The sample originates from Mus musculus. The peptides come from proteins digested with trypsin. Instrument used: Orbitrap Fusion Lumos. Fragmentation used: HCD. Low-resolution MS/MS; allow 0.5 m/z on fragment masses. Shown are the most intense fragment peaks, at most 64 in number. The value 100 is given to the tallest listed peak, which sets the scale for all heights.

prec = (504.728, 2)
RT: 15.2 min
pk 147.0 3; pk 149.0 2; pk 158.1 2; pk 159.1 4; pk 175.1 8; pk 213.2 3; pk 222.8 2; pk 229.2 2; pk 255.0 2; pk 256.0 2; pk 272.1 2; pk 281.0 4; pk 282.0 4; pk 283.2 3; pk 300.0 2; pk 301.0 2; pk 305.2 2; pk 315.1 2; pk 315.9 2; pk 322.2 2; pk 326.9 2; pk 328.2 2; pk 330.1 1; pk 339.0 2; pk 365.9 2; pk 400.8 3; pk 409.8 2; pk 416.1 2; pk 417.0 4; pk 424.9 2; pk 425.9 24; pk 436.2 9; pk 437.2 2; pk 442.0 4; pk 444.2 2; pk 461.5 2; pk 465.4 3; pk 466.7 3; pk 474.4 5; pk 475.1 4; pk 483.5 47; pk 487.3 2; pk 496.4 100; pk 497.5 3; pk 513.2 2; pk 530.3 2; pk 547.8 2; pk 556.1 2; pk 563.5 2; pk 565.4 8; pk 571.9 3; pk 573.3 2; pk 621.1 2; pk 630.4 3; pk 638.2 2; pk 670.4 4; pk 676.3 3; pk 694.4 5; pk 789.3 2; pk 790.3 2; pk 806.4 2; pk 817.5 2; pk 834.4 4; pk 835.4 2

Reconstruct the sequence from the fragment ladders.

Since the precursor at m/z 504.728 has charge 2+, its neutral mass is 1007.441 Da.

y ladder (C-terminus first), start = water + proton (19.018):
y1 175.1: +156.1 = R
y ion 436.2: +261.1 = a gap, perhaps F + N, or M(+15.99) + N
y ion 565.4: +129.2 = E
y ion 694.4: +129.0 = E
Beyond the last y ion, up to the whole peptide (MH+): 314.0 = a gap, perhaps K/Q + W

b ions: N-terminus first, starting mass one proton (1.007):
b ion 159.1: +158.1 = a gap, perhaps A + S, or G + T
b ion 315.1: +156.0 = R
b ion 573.3: +258.2 = perhaps E + E
b ion 834.4: +261.1 = a gap, perhaps F + N, or M(+15.99) + N
Delta mass, final b ion to full peptide (MH+ minus water): 156.0 = R

What the steps support is [gap 158.1]REE[gap 261.1]R; they leave the rest open.

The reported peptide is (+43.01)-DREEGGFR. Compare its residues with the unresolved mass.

(+43.01)-D accounts for the 158.1 gap (calc. 158.033).
GGF accounts for the 261.1 gap (calc. 261.111).
Calculated mass 1007.442 Da; observed 1007.441 Da.

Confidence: 0.85
Fragment assignments:
425.9,y7^2+
436.2,y4
175.1,y1
565.4,y5
694.4,y6
834.4,b7
159.1,b1
676.3,y6-H2O
806.4,a7
315.1,b2
573.3,b4
416.1,a3
437.2,y4 isotope
835.4,b7 isotope